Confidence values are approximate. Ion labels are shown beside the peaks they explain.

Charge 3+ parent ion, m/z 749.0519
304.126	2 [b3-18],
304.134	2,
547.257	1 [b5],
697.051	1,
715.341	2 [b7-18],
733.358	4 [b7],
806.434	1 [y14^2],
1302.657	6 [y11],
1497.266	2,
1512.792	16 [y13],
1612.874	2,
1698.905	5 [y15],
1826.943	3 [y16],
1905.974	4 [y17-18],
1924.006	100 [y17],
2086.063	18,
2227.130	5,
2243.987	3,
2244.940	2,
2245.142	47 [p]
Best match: ASYPQSVPIPFHGDYIGLQR 0.90
PTMs: none | Elemental formula: C104H153N27O29 | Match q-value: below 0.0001 | Protein match: Unconventional myosin-Ia (MYO1A, P10568) | Organism: Bos taurus | Measured neutral mass: 2244.134 Da

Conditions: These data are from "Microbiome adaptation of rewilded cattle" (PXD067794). The analysed material came from Bos taurus. Recorded for this sample: material: feces; setting: rewilded free-ranging herd, forest and coastal foraging; extract: microbial cell protein, in-gel tryptic digest. For digestion, trypsin was used. For these measurements the instrument was timsTOF Pro.